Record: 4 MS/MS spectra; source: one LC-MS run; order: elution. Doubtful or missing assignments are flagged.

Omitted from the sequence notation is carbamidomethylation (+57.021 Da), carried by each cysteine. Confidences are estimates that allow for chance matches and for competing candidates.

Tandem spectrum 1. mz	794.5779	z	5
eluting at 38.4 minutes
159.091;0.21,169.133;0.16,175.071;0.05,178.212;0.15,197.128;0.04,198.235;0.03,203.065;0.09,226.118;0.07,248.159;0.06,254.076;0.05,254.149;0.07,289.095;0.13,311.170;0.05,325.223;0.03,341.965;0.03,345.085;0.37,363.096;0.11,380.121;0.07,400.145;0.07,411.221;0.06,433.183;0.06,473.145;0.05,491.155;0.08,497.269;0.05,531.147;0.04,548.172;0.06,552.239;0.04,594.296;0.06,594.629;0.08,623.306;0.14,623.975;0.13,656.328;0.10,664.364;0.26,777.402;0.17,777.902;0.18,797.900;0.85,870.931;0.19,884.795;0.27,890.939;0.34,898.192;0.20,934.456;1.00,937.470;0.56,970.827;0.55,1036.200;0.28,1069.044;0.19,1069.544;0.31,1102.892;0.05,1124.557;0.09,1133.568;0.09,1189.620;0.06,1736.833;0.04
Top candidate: DSCQGDSGGPVVCSGKLQGIVSWGSGCAQKNKPGVYTK, 90%
Calculated monoisotopic mass: 3967.8615 Da
Cleavages seen: 15 of 37
From protein: Serine protease 1 (PRSS1, P00760)
Position in protein: 194-231
Protein's organism: Bos taurus
Precursor neutral mass: 3967.853 Da
Interpreted peaks:
y17²⁺: 934.456
y15²⁺: 797.900
y26³⁺: 937.470
b3-H2O: 345.085
y16²⁺: 890.939
y20²⁺ 13C: 1069.544
y6: 664.364
immonium W: 159.091
y20²⁺: 1069.044
PV-CO internal: 169.133
y17³⁺: 623.306
CQ internal: 289.095
b3: 363.096
y18³⁺: 656.328
b2: 203.065
y21-NH3²⁺: 1124.557
b4: 491.155
y16³⁺ 13C: 594.629
GPV internal: 254.149
CSGK internal: 433.183
y3: 411.221
y22²⁺: 1189.620
y2: 248.159
y16³⁺: 594.296
b5: 548.172
y32³⁺: 1102.892
a2: 175.071
GGPV internal: 311.170
b4-H2O: 473.145
b5-NH3: 531.147
PV internal: 197.128

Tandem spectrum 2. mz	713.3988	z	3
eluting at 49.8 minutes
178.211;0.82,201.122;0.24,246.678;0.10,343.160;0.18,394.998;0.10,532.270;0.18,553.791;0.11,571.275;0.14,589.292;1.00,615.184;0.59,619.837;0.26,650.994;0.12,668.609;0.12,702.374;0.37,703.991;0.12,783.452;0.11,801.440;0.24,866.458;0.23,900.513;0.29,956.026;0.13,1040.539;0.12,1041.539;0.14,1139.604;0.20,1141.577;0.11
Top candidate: DINLDVGKGQVVVVLGPSGSGK, 90%
Calculated monoisotopic mass: 2137.1743 Da
Cleavages seen: 9 of 21
From protein: ABC-type polar-amino-acid transporter (MSMEI_2661, I7G996)
Position in protein: 38-59
Protein's organism: Mycolicibacterium smegmatis
Precursor neutral mass: 2137.175 Da
Interpreted peaks:
y7: 589.292
y8: 702.374
y10: 900.513
b12²⁺: 619.837
a2: 201.122
y9: 801.440
b11: 1139.604
y6: 532.270
b3: 343.160
b5: 571.275
b10 13C: 1041.539
b10: 1040.539

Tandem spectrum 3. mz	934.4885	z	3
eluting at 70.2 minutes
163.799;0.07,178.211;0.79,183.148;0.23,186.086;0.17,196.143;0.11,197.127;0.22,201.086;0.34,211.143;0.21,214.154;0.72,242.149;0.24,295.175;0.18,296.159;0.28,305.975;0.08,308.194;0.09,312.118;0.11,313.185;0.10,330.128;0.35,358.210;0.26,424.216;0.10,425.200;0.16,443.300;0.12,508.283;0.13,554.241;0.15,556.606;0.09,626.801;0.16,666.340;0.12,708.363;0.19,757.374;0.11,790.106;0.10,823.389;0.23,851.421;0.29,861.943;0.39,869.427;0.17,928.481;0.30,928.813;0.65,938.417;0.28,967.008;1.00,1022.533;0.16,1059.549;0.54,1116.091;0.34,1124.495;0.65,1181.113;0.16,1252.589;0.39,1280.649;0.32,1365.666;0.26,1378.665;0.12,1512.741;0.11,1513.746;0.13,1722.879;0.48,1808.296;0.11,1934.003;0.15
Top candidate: QIAEELGQPLPLFIKWDDAEYGLR, 99%
Calculated monoisotopic mass: 2800.4436 Da
Cleavages seen: 14 of 23
From protein: Galactofuranosyltransferase GlfT2 (glfT2, A0R628)
Position in protein: 367-390
Protein's organism: Mycolicibacterium smegmatis
Precursor neutral mass: 2800.444 Da
Interpreted peaks:
y16²⁺: 967.008
a2: 214.154
y9: 1124.495
precursor-NH3³⁺: 928.813
y18²⁺: 1059.549
y14: 1722.879
y10: 1252.589
y14²⁺: 861.943
AEE internal: 330.128
AE internal: 201.086
y19²⁺: 1116.091
y22²⁺: 1280.649
precursor-H2O³⁺: 928.481
b8-H2O: 851.421
y8: 938.417
b3-NH3: 296.159
PLF internal: 358.210
y11: 1365.666
b2: 242.149
y7: 823.389
PL-CO internal: 183.148
PL internal: 211.143
y6: 708.363
b3-H2O: 295.175
GQ internal: 186.086
b8: 869.427
y17-NH3²⁺: 1022.533
b4-NH3: 425.200
y10²⁺: 626.801
b5-NH3: 554.241
y12 13C: 1513.746
y4: 508.283
b6-H2O: 666.340
y12: 1512.741
AEE-H2O internal: 312.118
b3: 313.185
b4-H2O: 424.216
PLP internal: 308.194

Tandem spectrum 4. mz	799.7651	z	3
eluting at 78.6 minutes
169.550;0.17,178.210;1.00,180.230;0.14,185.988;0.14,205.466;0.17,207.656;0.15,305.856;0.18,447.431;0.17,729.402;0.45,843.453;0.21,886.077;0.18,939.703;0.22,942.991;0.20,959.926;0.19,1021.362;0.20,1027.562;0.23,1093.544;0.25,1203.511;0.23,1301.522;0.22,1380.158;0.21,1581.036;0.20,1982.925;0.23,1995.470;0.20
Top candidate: ITTPLLPDDYLQLANPLWSAR, 60%; alternatively another sequence or form, 40%
Precursor neutral mass: 2396.273 Da
Interpreted peaks:
y6: 729.402
y9: 1027.562
y7: 843.453

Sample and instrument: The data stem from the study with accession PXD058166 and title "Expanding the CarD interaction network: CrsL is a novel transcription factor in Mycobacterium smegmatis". Sample origin: Mycolicibacterium smegmatis. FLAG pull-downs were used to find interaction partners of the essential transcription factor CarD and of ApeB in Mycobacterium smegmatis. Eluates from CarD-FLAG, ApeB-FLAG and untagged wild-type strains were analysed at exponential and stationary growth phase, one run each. Experimental condition: material: cells; genotype: wild type (untagged); time: stationary phase (24 h); medium: Middlebrook 7H9 with 0.2% glycerol and 0.05% Tween 80; extract: anti-FLAG immunoprecipitation eluate. Digestion protease: trypsin. Instrument: Orbitrap Fusion Lumos; fragmentation: HCD.